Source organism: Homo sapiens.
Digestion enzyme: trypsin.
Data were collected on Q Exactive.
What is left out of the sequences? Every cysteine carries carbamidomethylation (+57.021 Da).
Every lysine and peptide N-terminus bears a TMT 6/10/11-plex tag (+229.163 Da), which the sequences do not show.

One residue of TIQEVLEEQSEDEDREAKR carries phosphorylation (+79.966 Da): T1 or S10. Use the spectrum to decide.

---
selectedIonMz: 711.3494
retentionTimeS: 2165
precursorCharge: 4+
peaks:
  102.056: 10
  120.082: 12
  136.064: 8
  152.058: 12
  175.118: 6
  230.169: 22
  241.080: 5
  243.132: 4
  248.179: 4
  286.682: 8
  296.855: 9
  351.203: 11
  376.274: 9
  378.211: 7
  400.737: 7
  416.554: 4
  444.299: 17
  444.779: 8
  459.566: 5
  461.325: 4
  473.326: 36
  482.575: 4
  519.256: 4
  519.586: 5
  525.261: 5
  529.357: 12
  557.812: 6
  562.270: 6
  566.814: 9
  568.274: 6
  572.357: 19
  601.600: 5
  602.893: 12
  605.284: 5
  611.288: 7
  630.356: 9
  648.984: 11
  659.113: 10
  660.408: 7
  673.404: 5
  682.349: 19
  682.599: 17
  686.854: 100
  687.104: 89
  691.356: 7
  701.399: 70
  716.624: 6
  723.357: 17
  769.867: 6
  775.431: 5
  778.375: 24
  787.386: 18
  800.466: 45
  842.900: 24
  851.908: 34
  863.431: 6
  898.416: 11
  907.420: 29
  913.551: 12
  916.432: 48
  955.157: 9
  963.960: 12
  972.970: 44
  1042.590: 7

It is S10, and not T1, that fits b(3) at 572.357, b(4) at 701.399 and b(5) at 800.466. Answer: S10 (TIQEVLEEQS[Phospho]EDEDREAKR).

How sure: near certain, 99%
Identified fragments: 102.056 is immonium E; 175.118 is y(1); 230.169 is cleaved tag; 243.132 is internal LE; 296.855 is y(5)^3; 378.211 is y(7)^3; 416.554 is y(8)^3; 444.299 is b(2); 444.779 is y(5)^2; 459.566 is y(9)^3; 557.812 is y(7)-H2O^2; 566.814 is y(7)^2; 572.357 is b(3); 673.404 is a(4); 686.854 is precursor-H3PO4^4; 687.104 is precursor-H3PO4^4+i; 701.399 is b(4); 723.357 is y(10)-H3PO4^2; 787.386 is y(11)-H3PO4^2; 800.466 is b(5); 851.908 is y(12)-H3PO4^2; 913.551 is b(6); 916.432 is y(13)-H3PO4^2; 972.970 is y(14)-H3PO4^2; 1042.590 is b(7)